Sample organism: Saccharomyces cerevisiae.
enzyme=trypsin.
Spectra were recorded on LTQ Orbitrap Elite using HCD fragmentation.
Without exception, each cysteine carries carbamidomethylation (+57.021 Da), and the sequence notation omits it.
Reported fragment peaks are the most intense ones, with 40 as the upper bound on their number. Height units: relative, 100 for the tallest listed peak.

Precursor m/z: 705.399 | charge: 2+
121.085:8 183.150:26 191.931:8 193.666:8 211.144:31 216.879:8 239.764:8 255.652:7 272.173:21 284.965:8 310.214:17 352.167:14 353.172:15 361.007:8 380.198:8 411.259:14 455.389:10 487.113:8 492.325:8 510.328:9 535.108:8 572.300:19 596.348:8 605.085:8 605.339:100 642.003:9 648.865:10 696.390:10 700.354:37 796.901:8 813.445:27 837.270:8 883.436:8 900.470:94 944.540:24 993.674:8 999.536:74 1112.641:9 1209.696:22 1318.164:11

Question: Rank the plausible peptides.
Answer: LSPIVSIQWNPR
How sure: 99%

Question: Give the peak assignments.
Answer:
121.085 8 unassigned
183.150 26 internal PI-28
191.931 8 unassigned
193.666 8 unassigned
211.144 31 internal PI
216.879 8 unassigned
239.764 8 unassigned
255.652 7 unassigned
272.173 21 y2
284.965 8 unassigned
310.214 17 internal PIV
352.167 14 unassigned
353.172 15 unassigned
361.007 8 unassigned
380.198 8 unassigned
411.259 14 b4
455.389 10 unassigned
487.113 8 unassigned
492.325 8 b5-18
510.328 9 b5
535.108 8 unassigned
572.300 19 y4
596.348 8 unassigned
605.085 8 unassigned
605.339 100 y10^2+
642.003 9 unassigned
648.865 10 y11^2+
696.390 10 precursor-18^2+
700.354 37 y5
796.901 8 unassigned
813.445 27 y6
837.270 8 unassigned
883.436 8 y7-17
900.470 94 y7
944.540 24 unassigned
993.674 8 unassigned
999.536 74 y8
1112.641 9 y9
1209.696 22 y10
1318.164 11 unassigned

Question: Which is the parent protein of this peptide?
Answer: Lethal(2) giant larvae protein homolog SRO7 (SRO7, Q12038), residues 211 to 222.

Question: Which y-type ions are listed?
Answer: y2, y4, y5, y6, y7, y8, y9, y10 and y11.

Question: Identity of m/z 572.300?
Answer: Peak m/z 572.300 -> y4: the last 4 residues (WNPR), charge 1+.

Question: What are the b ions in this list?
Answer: b4 and b5.